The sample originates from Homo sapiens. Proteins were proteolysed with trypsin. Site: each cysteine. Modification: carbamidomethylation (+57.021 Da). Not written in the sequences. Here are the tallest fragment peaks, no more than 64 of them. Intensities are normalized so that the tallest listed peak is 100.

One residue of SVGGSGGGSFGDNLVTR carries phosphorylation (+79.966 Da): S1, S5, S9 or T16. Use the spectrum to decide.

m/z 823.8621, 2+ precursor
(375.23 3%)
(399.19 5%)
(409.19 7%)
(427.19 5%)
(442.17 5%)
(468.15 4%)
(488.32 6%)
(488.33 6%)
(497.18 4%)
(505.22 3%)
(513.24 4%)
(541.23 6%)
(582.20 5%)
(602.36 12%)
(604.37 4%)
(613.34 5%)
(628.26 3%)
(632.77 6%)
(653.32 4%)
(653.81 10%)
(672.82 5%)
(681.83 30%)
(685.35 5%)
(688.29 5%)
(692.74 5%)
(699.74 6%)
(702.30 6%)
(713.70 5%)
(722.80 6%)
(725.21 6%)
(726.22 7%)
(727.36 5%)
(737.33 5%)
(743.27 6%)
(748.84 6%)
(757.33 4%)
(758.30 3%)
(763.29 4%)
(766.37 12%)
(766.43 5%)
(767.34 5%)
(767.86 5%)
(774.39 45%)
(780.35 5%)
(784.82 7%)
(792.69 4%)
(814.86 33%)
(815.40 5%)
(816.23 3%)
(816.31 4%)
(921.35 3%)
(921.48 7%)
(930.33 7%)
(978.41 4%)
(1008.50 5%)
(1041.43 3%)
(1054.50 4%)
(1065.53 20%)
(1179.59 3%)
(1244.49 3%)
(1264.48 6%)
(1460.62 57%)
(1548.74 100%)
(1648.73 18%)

S5 carries the modification: SVGGS[Phospho]GGGSFGDNLVTR. Localization to S5 is in line with y(14)++ at 702.30, y(16)++ at 780.35 and y(15)+ at 1460.62; localization to S1 is not. Evidence: b(5)+ at 468.15, y(9)+ at 1008.50 and y(10)+ at 1065.53. Fits S5. Does not fit S9. Modification at S5 explains y(5)+ at 602.36, y(8)+ at 921.48 and y(10)+ at 1065.53; modification at T16 does not.

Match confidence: near certain
Marked peaks:
375.23	y(3)+
427.19	b(6)-H3PO4+
468.15	b(5)+
488.32	y(4)+
541.23	b(8)-H3PO4+
602.36	y(5)+
628.26	b(9)-H3PO4+
653.32	y(14)-H3PO4++
681.83	y(15)-H3PO4++
702.30	y(14)++
780.35	y(16)++
814.86	p-H2O++
921.48	y(8)+
930.33	b(11)+
1008.50	y(9)+
1065.53	y(10)+
1179.59	y(12)+
1460.62	y(15)+